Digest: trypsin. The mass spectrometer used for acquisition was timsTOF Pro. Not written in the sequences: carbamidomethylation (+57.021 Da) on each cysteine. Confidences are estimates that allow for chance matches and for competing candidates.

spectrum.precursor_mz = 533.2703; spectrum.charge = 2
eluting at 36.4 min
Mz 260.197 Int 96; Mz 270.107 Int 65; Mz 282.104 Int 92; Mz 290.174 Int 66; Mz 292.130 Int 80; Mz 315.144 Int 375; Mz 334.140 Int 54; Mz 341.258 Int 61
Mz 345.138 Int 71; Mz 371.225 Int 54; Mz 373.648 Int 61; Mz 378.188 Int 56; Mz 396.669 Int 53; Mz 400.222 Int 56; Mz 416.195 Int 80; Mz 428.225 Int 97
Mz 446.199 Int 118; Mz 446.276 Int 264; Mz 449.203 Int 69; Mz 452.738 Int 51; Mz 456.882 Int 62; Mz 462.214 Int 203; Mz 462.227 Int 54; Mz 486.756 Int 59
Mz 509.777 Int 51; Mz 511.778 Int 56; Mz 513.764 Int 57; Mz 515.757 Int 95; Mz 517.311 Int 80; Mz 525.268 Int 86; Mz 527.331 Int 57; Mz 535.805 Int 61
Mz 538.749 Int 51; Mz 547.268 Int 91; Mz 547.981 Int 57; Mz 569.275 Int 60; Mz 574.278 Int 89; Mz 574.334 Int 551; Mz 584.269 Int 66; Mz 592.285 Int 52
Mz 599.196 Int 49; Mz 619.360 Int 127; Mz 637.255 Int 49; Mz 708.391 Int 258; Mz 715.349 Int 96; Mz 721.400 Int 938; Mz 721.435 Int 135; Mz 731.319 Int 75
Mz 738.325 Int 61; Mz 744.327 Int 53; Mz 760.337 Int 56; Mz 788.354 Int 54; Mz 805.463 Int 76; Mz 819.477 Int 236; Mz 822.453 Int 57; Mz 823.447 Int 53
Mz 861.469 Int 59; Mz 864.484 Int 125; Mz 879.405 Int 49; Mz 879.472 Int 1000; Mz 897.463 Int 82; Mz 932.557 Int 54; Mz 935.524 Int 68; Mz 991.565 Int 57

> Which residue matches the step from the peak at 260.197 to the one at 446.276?
The step is 186.079; tryptophan (W) has residue mass 186.079 and matches it.

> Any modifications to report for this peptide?
No, none to report.

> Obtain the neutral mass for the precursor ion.
The m/z less the proton mass (1.00728), all multiplied by 2, is 1064.526 Da.

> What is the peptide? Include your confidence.
GEGTFGAWIK
P(correct): 99%

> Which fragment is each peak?
y(2) 260.197
internal-GAW 315.144
b(4) 345.138
internal-GAWI 428.225
y(3) 446.276
internal-FGAW 462.214
y(4) 517.311
y(5) 574.334
y(6) 721.400
y(7) 822.453
y(8)-H2O 861.469
y(8) 879.472

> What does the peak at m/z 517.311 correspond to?
What appears at m/z 517.311 is y(4), namely the last 4 residues (AWIK), charge 1+.

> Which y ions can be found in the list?
y2, y3, y4, y5, y6, y7 and y8.